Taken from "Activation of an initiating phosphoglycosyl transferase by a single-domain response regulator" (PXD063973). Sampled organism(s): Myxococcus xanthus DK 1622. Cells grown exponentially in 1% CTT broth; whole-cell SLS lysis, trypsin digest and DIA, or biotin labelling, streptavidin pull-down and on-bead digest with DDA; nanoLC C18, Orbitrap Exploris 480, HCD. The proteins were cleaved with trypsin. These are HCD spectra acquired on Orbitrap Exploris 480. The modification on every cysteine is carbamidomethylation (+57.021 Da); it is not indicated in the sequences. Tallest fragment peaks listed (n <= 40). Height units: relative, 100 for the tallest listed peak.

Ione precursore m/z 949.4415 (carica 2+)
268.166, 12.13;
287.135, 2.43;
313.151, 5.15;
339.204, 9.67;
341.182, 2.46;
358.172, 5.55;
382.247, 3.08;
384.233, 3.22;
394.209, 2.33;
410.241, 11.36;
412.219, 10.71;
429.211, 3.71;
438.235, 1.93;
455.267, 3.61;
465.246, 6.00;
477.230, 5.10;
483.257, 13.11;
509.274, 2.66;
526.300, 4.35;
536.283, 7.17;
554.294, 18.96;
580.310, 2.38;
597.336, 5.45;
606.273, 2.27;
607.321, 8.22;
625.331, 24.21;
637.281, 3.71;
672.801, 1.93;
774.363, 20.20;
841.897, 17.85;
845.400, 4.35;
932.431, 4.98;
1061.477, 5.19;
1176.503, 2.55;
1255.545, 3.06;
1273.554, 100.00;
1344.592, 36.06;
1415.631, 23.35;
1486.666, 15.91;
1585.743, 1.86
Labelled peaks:
* 477.230 = y5+
* 606.273 = y6+ +E
* 774.363 = y8+ +PA
* 845.400 = y9+ +A
* 932.431 = y10+ +S
* 1061.477 = y11+ +E
* 1176.503 = y12+ +D
* 1273.554 = y13+ +P
* 637.281 = y13++
* 1344.592 = y14+ +A
* 672.801 = y14++
* 1415.631 = y15+ +A
* 1486.666 = y16+ +A
* 1585.743 = y17+ +V
* 841.897 = y18++ +P
* 313.151 = b4+
* 412.219 = b5+ +V
* 483.257 = b6+ +A
* 554.294 = b7+ +A
* 625.331 = b8+ +A
* 1255.545 = y13-H2O+
* 394.209 = b5-H2O+
* 465.246 = b6-H2O+
* 536.283 = b7-H2O+
* 607.321 = b8-H2O+
* 526.300 = a7+
* 597.336 = a8+
* 268.166 = int APV
* 339.204 = int APVA
* 410.241 = int PVAAA
Plausible peptides:
  SGAPVAAAPDESAPAEGGSEK (0.99)
Precursor mass error: -0.9 ppm; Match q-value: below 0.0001; Protein match: Protein RecA (recA, Q1DCH8); Location: 335-355; Protein's organism: Myxococcus xanthus; Order taken from the database: S1-A3, P14-A15, G17-K21